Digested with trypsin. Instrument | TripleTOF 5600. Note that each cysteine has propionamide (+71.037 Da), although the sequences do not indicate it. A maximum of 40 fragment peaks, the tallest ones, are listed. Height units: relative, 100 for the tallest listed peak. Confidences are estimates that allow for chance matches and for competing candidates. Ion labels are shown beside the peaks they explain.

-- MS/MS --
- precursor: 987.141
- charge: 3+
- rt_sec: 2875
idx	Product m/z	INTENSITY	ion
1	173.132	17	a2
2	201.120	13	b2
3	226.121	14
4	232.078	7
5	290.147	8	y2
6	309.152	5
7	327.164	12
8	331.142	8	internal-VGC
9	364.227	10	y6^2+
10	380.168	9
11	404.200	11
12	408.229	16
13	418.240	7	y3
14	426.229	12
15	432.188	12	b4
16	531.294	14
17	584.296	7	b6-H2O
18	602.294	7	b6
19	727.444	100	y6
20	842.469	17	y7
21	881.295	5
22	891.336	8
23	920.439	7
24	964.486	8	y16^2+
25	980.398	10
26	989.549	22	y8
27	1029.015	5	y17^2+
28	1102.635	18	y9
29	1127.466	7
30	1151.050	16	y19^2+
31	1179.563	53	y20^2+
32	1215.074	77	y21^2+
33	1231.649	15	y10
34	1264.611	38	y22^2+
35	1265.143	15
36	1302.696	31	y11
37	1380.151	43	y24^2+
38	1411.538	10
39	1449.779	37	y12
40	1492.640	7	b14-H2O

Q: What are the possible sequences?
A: TVGCVAGDEESYEVFAELFDPVIKDR
Est. probability: 99%

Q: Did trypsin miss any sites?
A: Uncut after K24; total 1.

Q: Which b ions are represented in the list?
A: b2, b4 and b6.

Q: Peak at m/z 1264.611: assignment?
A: You are looking at y22^2+ at m/z 1264.611, which corresponds to the last 22 residues (VAGDEESYEVFAELFDPVIKDR), charge 2+.